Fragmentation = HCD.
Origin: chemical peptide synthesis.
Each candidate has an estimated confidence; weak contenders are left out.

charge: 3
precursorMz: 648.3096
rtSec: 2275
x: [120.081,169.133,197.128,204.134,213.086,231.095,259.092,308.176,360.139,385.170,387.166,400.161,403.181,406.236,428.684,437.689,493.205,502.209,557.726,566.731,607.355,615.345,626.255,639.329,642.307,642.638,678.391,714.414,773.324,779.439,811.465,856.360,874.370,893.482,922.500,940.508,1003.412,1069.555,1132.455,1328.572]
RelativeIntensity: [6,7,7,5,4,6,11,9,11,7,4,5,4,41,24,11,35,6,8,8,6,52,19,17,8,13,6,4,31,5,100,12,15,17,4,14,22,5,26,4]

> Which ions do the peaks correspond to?
120.081 = immonium F, 169.133 = int(PV-CO), 197.128 = int(PV), 204.134 = y2, 213.086 = int(DP), 259.092 = int(EE), 308.176 = y6 2+, 360.139 = int(TEE), 387.166 = b6 2+, 400.161 = b3, 406.236 = y8 2+, 428.684 = b7-H2O 2+, 437.689 = b7 2+, 493.205 = b8-H2O 2+, 502.209 = b8 2+, 557.726 = b9-H2O 2+, 566.731 = b9 2+, 615.345 = y6, 626.255 = b5, 642.307 = precursor-H2O 3+, 642.638 = precursor-NH3 3+, 714.414 = y7, 773.324 = b6, 811.465 = y8, 856.360 = b7-H2O, 874.370 = b7, 922.500 = y9-H2O, 940.508 = y9, 1003.412 = b8, 1069.555 = y10, 1132.455 = b9, 1328.572 = b11

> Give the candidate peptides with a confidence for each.
1. HFDPEFTEEPVPNSIGK (confidence 99%)
Likely also present: TNSVNTAFTALR, 2+, precursor 647.84. Ions: 607.355 = y5, 678.391 = y6, 779.439 = y7, 893.482 = y8